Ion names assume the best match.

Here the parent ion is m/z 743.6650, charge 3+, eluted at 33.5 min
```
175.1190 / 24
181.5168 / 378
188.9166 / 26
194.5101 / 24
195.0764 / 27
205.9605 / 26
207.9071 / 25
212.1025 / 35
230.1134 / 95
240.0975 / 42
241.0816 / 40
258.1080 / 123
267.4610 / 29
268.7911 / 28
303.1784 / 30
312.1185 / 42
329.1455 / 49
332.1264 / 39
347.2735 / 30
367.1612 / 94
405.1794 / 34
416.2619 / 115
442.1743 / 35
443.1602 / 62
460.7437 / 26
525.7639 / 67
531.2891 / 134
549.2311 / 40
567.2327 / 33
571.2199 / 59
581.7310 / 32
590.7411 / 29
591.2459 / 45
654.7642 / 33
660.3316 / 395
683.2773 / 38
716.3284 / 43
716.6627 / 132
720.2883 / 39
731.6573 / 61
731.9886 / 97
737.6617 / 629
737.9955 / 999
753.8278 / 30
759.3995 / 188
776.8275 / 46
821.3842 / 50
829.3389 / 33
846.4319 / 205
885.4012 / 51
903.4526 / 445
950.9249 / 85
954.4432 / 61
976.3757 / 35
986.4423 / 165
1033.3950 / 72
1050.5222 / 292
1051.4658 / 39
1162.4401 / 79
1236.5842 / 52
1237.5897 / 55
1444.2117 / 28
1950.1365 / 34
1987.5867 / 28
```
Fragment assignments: 175.1190 = y1 +R, 303.1784 = y2 +Q, 416.2619 = y3 +I, 531.2891 = y4 +D, 660.3316 = y5 +E, 759.3995 = y6 +V, 846.4319 = y7 +S, 903.4526 = y8 +G, 1050.5222 = y9 +F, 525.7639 = y9++, 1236.5842 = y11 +GE, 885.4012 = y15++, 950.9249 = y16++ +M, 986.4423 = y17++ +A, 258.1080 = b2 +QE, 329.1455 = b3 +A, 954.4432 = y17-CH4SO++, 240.0975 = b2-H2O, 241.0816 = b2-NH3, 312.1185 = b3-NH3, 442.1743 = b4-H2O, 443.1602 = b4-NH3, 571.2199 = b5-H2O, 829.3389 = b7-NH3, 976.3757 = b8-NH3, 1033.3950 = b9-NH3, 1162.4401 = b10-NH3, 654.7642 = b11-H2O++, 683.2773 = b12-H2O++, 230.1134 = a2, 737.6617 = prec-H2O+++, 737.9955 = prec-NH3+++, 332.1264 = int(EAM), 405.1794 = int(KEM[Oxidation]), 1237.5897 = y11 isotope
Match: QEAMEKEM[Oxidation]GEFGSVEDIQR, probability 99%
Chemical formula: C91H145N25O36S2; Calculated monoisotopic mass: 2227.9725 Da; Precursor error: +0.3 ppm; Matched intensity: 76%; From protein: Intraflagellar transport protein 74 (IFT74, Q6RCE1); Residues: 520-538; Protein's organism: Chlamydomonas reinhardtii; Neutral mass: 2227.973 Da; Residues the ladder does not order: Q1-E2, E5-M8, G9-E10

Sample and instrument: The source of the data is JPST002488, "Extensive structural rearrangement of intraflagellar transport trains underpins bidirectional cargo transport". Organism: Chlamydomonas reinhardtii. Conditions of this sample: strain: CC-4422 (dhc1b-3, mt+); genotype: dhc1b-3 temperature-sensitive dynein-2 heavy chain mutant; material: cilia; treatment: 34 °C for 10 hours, in situ DSSO cross-linking; medium: Tris-acetate-phosphate (TAP); extract: DSSO cross-linked peptides, size exclusion chromatography fraction; fraction: SEC C4. Protease for the digest: trypsin. The instrument in this experiment was Orbitrap Eclipse.